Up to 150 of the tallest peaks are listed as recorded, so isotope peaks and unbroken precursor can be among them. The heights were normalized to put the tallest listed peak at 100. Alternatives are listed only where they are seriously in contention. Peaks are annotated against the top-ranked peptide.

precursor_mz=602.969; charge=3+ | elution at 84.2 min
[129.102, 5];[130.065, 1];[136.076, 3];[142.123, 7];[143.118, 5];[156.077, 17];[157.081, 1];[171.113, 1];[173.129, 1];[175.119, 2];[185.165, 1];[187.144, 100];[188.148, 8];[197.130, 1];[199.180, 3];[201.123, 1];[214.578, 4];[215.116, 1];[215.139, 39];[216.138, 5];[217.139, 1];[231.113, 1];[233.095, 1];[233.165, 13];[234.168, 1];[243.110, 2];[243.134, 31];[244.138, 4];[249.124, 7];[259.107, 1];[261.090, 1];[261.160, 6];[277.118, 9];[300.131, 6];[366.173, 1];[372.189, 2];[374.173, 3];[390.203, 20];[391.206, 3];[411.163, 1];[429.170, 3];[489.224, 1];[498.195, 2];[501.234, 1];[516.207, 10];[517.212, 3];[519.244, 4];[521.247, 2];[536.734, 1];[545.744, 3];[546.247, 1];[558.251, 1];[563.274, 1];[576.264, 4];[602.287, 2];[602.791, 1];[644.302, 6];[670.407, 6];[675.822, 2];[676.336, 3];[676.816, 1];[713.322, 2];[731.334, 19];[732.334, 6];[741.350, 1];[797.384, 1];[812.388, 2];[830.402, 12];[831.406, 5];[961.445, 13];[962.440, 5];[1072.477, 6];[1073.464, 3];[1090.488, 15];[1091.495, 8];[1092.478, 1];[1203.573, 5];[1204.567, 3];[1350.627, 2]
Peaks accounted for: 156.077 y1, 157.081 y1 iso1, 187.144 a2, 188.148 a2 iso1, 197.130 b2-H2O, 215.139 b2, 233.095 internal-EM-CO, 233.165 internal-FI-CO, 234.168 internal-FI-CO iso1, 243.110 y2, 243.134 internal-IE, 244.138 internal-IE iso1, 249.124 internal-EF-CO, 259.107 internal-EF-H2O, 261.090 internal-EM, 261.160 internal-FI, 277.118 internal-EF, 300.131 y3, 366.173 y7++, 374.173 internal-IEM, 390.203 internal-IEF, 391.206 internal-IEF iso1, 411.163 y4-H2O, 429.170 y4, 498.195 y5-H2O, 516.207 y5, 517.212 y5 iso1, 519.244 internal-EFIE, 521.247 internal-FIEM, 545.744 y10++, 546.247 y10++ iso1, 644.302 y6, 675.822 y12++, 713.322 y7-H2O, 731.334 y7, 732.334 y7 iso1, 812.388 y8-H2O, 830.402 y8, 831.406 y8 iso1, 961.445 y9, 962.440 y9 iso1, 1072.477 y10-H2O, 1073.464 y10-NH3, 1090.488 y10, 1091.495 y10 iso1, 1203.573 y11, 1204.567 y11 iso1, 1350.627 y12
Interpretation: TIIEFIEMVSKSEGSH (confidence 99%)
Modified residues: none
Elemental formula: C79H127N19O27S
Monoisotopic mass: 1805.8870 Da
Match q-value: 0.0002
Protein: Cytosol aminopeptidase (DPMN_167154, A0A9D4IYI9)

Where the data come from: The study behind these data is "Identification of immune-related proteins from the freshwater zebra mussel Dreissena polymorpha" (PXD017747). The sample originates from Dreissena polymorpha. Proteins were cut into peptides with trypsin. Instrument used: Q Exactive HF.